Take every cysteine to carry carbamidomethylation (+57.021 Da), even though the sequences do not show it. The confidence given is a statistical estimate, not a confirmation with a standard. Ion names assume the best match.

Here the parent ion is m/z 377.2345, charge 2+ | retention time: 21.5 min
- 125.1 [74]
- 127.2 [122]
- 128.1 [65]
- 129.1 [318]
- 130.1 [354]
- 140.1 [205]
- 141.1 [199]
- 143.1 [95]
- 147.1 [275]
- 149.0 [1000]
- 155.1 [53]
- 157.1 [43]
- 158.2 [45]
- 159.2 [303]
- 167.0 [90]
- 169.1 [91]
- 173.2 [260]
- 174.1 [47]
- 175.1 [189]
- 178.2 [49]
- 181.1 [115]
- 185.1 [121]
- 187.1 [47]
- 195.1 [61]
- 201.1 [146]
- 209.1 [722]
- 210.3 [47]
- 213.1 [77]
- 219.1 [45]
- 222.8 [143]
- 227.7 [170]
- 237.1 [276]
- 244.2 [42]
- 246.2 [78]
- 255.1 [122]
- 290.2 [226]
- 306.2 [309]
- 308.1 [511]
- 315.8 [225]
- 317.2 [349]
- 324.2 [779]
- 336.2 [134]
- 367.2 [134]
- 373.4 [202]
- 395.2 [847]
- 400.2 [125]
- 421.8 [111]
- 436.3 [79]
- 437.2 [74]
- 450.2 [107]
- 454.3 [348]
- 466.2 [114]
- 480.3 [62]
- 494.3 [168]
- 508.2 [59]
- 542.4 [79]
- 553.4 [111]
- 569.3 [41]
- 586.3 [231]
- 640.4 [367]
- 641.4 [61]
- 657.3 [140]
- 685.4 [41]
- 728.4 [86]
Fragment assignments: y1 (147.1); y2 (246.2); y3 (317.2); y4 (454.3); y4 2+ (227.7); y5 (553.4); y6 (640.4); b2 (201.1); b5 (508.2); y1-H2O (129.1); y1-NH3 (130.1); y4-H2O (436.3); a2 (173.2); a5 (480.3); y6 isotope (641.4)
Sequence: LSVHAVK (99%)
PTMs: none
Molecular formula: C34H60N10O9
Calculated monoisotopic mass: 752.4545 Da
Matched intensity: 25%
Backbone bonds with an ion: 6 of 6
Species: Mycolicibacterium smegmatis
Precursor neutral mass: 752.454 Da
Residues the ladder does not order: none

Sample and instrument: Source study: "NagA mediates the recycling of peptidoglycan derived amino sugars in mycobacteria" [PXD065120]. Source organism: Mycolicibacterium smegmatis. The sample: material: whole cells; medium: Middlebrook 7H9; time: mid-exponential phase (OD600 0.8); genotype: nagA deletion mutant. The protease used was trypsin. Instrument = Orbitrap Fusion. Fragment tolerance: 0.5 m/z.